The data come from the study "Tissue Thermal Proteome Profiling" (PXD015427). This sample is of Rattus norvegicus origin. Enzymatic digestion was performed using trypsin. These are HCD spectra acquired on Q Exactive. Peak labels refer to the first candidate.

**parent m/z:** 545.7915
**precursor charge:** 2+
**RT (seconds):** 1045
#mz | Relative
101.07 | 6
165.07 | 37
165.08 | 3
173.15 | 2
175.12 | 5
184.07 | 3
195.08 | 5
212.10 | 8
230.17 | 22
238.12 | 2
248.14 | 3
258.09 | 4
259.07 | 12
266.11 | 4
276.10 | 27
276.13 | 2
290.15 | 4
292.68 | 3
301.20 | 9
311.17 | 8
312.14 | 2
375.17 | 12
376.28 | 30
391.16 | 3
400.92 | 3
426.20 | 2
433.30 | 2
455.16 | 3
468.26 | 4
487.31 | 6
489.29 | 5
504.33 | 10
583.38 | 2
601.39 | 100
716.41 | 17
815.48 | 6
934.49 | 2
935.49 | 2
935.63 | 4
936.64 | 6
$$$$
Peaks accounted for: 376.28 y1; 504.33 y2; 601.39 y3; 716.41 y4; 815.48 y5; 276.10 b2; 375.17 b3; 487.31 y2-NH3; 583.38 y3-H2O; 212.10 b2-CH4SO; 258.09 b2-H2O; 259.07 b2-NH3; 311.17 b3-CH4SO; 426.20 b4-CH4SO; 101.07 Imm-Q; 230.17 whole tag
Top candidate: M[Oxidation]QVDPQK[TMT6plex] (high)
Elemental formula: C43[13C]4H80N11[15N]O15S
Precursor mass error: -0.6 ppm
Matched intensity: 69%
Backbone bonds with an ion: 5 of 6
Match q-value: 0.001
From protein: Solute carrier family 25 member 3 (Slc25a3, P16036)
Taxon: Rattus norvegicus
Precursor neutral mass: 1089.568 Da